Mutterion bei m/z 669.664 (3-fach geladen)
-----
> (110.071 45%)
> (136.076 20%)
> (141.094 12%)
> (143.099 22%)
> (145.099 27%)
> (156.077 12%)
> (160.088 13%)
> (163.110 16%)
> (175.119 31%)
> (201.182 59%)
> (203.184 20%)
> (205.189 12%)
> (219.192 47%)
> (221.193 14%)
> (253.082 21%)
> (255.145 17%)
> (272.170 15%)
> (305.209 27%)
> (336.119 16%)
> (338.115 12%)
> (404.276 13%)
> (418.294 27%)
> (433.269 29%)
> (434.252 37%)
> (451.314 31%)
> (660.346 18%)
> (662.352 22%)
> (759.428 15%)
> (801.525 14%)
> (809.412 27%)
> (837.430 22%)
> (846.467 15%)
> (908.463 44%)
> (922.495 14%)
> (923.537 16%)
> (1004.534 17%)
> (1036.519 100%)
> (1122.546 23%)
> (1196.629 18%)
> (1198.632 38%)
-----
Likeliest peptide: (+304.21)-EPEVAAC(+57.02)HSLEAYAR
P(correct): 0.90
Other contenders: -
PTMs: an iTRAQ 8-plex tag on the N-terminus and carbamidomethylation on C7 | Formula: C79[13C]7H135N24[15N]O28S | Share of listed intensity explained: 22% | Bond coverage: 5 of 14 | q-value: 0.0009 | Precursor neutral mass: 2005.970 Da
Annotation: 175.119 y1 +R | 809.412 y7 | 434.252 b1 +(+304.21)-E | 660.346 b3 +PE | 759.428 b4 +V | 110.071 immonium H | 136.076 immonium Y | 305.209 whole tag

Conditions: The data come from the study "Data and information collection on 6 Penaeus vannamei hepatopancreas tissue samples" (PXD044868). The sample was prepared from Penaeus vannamei. Conditions of this sample: material: hepatopancreas; treatment: white spot syndrome virus infection; time: 12 h post infection. Proteins were proteolysed with trypsin. Recorded on Q Exactive HF.